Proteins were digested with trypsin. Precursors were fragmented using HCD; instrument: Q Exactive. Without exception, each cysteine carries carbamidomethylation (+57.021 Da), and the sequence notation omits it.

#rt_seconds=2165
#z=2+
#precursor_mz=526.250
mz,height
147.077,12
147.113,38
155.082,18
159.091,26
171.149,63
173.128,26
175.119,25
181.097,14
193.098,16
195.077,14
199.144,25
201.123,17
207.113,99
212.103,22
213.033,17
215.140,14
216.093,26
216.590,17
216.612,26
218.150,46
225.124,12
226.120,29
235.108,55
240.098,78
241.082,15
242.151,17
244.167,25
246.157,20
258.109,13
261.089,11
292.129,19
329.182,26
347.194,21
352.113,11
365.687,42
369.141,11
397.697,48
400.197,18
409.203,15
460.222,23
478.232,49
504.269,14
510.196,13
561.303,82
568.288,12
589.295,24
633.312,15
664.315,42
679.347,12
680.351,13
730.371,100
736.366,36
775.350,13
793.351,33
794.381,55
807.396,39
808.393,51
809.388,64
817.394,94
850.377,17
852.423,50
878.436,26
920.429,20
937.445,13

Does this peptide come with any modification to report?
Nope.

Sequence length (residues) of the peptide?
9 residues in total.

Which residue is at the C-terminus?
It is lysine (K).

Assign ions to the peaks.
147.113 (y1); 207.113 (a2); 235.108 (b2); 365.687 (y6++); 400.197 (y7-H2O++); 409.203 (y7++); 504.269 (y4); 633.312 (y5); 730.371 (y6); 817.394 (y7)

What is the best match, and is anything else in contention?
#1 AYSPEDLEK (0.99)

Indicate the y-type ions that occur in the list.
y1, y4, y5, y6 and y7.

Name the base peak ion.
m/z 730.371 is y6: the last 6 residues (PEDLEK), charge 1+.

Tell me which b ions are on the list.
b2.

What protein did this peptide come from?
Gem-associated protein 6 (GEMIN6, Q2KHW8), residues 92 to 100.